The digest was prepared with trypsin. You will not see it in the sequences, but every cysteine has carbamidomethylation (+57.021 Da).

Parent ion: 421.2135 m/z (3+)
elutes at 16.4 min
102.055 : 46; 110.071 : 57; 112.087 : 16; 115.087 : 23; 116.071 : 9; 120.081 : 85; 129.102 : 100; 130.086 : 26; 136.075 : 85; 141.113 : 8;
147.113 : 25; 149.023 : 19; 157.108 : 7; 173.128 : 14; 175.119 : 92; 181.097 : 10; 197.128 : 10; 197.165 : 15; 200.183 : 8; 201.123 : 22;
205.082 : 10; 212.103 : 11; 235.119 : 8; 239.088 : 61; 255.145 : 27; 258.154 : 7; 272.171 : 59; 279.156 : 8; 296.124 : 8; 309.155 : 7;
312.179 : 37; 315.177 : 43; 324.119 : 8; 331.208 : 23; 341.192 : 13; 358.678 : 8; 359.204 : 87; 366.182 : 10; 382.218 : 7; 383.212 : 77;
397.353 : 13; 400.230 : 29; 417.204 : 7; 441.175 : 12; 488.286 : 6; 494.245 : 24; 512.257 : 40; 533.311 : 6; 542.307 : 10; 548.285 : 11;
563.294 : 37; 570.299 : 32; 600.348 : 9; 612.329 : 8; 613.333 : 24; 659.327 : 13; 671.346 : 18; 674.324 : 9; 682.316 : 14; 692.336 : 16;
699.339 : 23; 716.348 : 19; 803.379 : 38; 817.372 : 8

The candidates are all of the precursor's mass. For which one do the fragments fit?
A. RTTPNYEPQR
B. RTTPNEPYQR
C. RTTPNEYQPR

The answer is C.

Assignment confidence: 0.99
Marked peaks: immonium E 102.055 | immonium R-NH3 112.087 | immonium Y 136.075 | y1-H2O 157.108 | y1 175.119 | y2-NH3 255.145 | b2 258.154 | y2 272.171 | a3 331.208 | b3-H2O 341.192 | b3 359.204 | y3-H2O 382.218 | y3 400.230 | a5 542.307 | y4 563.294 | b5 570.299 | a6 671.346 | y5-H2O 674.324 | b6-NH3 682.316 | y5 692.336 | b6 699.339